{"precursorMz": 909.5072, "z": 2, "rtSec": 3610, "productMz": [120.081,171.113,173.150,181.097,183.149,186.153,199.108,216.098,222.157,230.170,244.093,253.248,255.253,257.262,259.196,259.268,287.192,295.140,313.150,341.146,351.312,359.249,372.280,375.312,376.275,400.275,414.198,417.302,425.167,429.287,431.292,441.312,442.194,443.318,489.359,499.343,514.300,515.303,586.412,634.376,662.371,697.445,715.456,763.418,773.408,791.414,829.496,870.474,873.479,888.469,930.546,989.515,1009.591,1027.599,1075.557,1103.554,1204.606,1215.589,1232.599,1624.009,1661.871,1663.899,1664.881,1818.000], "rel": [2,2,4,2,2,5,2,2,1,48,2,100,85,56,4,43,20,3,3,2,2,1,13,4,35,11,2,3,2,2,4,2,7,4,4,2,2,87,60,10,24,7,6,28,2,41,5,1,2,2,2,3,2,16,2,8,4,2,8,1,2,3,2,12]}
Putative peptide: [TMT6plex]-GLDFEPTNEPLK[TMT6plex] (0.99)
Modifications: a TMT 6/10/11-plex tag on the N-terminus and a TMT 6/10/11-plex tag on K12; Chemical formula: C77[13C]8H134N16[15N]2O25; Calculated mass: 1816.9977 Da; Mass error: +1.2 ppm; Explained intensity: 60%; Backbone bonds with an ion: 11 of 11; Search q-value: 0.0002; Species: Pisum sativum
Matched peaks:
515.303	b3
586.412	y3
230.170	whole tag
791.414	b5
376.275	y1
763.418	a5
662.371	b4
287.192	b1
1027.599	y7
372.280	a2
1818.000	p
400.275	b2
634.376	a4
1103.554	b8
1232.599	b9
442.194	internal EPTN
697.445	y4-H2O
715.456	y4
829.496	y5
489.359	y2
259.196	a1
1204.606	a9
313.150	internal PTN
295.140	internal PTN-H2O
989.515	b7
888.469	b6
930.546	y6
120.081	immonium F
216.098	internal TN
181.097	internal PT-H2O
1075.557	a8
244.093	internal NE
514.300	y7++
773.408	b5-H2O
199.108	internal PT
1009.591	y7-H2O
171.113	internal PT-CO
341.146	internal NEP
359.249	y1-NH3

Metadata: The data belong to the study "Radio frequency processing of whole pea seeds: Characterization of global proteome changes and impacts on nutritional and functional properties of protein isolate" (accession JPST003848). The sample is from Lathyrus oleraceus subsp. oleraceus. Protease for the digest: trypsin. Measured on Q Exactive.